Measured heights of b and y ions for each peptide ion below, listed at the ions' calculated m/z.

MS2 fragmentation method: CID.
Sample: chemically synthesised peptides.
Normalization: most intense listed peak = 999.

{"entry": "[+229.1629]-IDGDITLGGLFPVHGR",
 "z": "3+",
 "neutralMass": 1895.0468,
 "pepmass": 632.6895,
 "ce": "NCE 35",
 "Mz": [232.140, 283.164, 343.254, 356.698, 369.199, 413.240, 441.751, 458.281, 468.268, 470.262, 515.303, 526.804, 565.320, 577.327, 712.389, 719.894, 743.414, 825.473, 832.964, 844.461, 861.475, 882.494, 939.516, 957.545, 1014.567, 1052.600, 1071.588, 1184.672, 1331.741],
 "RelativeIntensity": [30, 100, 10, 140, 80, 10, 100, 60, 50, 210, 20, 120, 999, 50, 490, 20, 210, 90, 140, 240, 10, 140, 360, 70, 50, 40, 260, 90, 40],
 "assignment": ["y2+", "y5++", "b1+", "y6++", "y3+", "y7++", "y8++", "b2+", "y4+", "y9++", "b3+", "y10++", "y5+", "y11++", "y6+", "y14++", "b5+", "y7+", "b14++", "b6+", "b15++", "y8+", "y9+", "b7+", "b8+", "y10+", "b9+", "b10+", "b11+"]}

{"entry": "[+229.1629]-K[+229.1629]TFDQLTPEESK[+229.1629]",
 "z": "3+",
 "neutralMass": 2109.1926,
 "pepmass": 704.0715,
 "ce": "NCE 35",
 "Mz": [344.742, 376.276, 409.727, 460.250, 463.308, 475.789, 539.818, 587.428, 592.350, 596.361, 638.335, 646.884, 688.476, 695.411, 721.393, 759.932, 818.446, 824.453, 835.544, 867.969, 919.493, 950.571, 1032.578, 1078.630, 1160.636, 1191.714, 1275.663, 1292.761],
 "RelativeIntensity": [34, 152, 152, 51, 135, 474, 254, 34, 119, 474, 440, 999, 51, 102, 34, 68, 694, 68, 17, 68, 135, 34, 85, 34, 85, 34, 34, 51],
 "assignment": ["b2++", "y1+", "y5++", "y6++", "y2+", "b4++", "b5++", "b1+", "y3+", "b6++", "y9++", "b7++", "b2+", "b8++", "y4+", "b9++", "y5+", "b10++", "b3+", "b11++", "y6+", "b4+", "y7+", "b5+", "y8+", "b6+", "y9+", "b7+"]}

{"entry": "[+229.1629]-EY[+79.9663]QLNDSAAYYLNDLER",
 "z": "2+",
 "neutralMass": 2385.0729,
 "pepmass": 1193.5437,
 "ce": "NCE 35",
 "Mz": [359.213, 417.246, 532.273, 543.267, 602.242, 614.304, 646.315, 715.333, 730.301, 759.400, 772.355, 828.897, 843.385, 892.926, 922.463, 957.428, 1014.441, 1072.455, 1085.526, 1156.563, 1159.487, 1227.600, 1230.524, 1301.561, 1314.632, 1429.659, 1464.625, 1543.702, 1627.688, 1656.786, 1740.772, 1784.845, 1854.815, 1969.842],
 "RelativeIntensity": [80, 170, 60, 10, 160, 20, 120, 20, 480, 210, 50, 10, 519, 10, 350, 360, 40, 999, 410, 769, 90, 130, 110, 180, 899, 110, 230, 320, 60, 80, 70, 40, 40, 100],
 "assignment": ["b1+", "y3+", "y4+", "y8++", "b2+", "y10++", "y5+", "y12++", "b3+", "y6+", "y13++", "y14++", "b4+", "y15++", "y7+", "b5+", "y16++", "b6+", "y8+", "y9+", "b7+", "y10+", "b8+", "b9+", "y11+", "y12+", "b10+", "y13+", "b11+", "y14+", "b12+", "y15+", "b13+", "b14+"]}